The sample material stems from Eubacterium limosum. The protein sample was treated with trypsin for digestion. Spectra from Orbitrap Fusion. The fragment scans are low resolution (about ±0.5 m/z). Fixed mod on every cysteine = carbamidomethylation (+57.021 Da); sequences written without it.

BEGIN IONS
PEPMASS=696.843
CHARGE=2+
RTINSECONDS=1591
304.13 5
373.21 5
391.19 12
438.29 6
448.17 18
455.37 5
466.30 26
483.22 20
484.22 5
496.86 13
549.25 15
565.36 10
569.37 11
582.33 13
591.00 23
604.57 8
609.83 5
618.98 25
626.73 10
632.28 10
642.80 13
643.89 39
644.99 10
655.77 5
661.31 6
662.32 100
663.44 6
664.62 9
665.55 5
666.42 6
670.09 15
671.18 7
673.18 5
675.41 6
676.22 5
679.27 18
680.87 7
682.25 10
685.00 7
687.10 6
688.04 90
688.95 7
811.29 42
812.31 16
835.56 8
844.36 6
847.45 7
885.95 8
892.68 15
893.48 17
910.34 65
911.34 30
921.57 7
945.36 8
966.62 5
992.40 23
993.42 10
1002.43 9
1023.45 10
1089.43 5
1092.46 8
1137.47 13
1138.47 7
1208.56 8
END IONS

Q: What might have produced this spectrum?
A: GVVNIVDM[Oxidation]TGSER
Probability: 0.99
Alternatives: nothing close

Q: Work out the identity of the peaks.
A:
304.13	y2
373.21	y3-H2O
391.19	y3
448.17	y4
466.30	b5-NH3
483.22	b5
484.22	b5 M+1
549.25	y5
565.36	b6-NH3
569.37	y10++
582.33	b6
618.98	y11++
679.27	y6-NH3 or b7-H2O
688.04	precursor-H2O++
811.29	y7
812.31	y7 M+1
844.36	b8
910.34	y8
911.34	y8 M+1
945.36	b9
1002.43	b10
1023.45	y9
1089.43	b11
1137.47	y10
1138.47	y10 M+1

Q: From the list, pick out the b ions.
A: b5, b6, b8, b9, b10 and b11.

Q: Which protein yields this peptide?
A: Elongation factor G (fusA, A0AAC9QUZ2), residues 173 to 185.

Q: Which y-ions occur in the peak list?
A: y2, y3, y4, y5, y7, y8, y9, y10 and y11.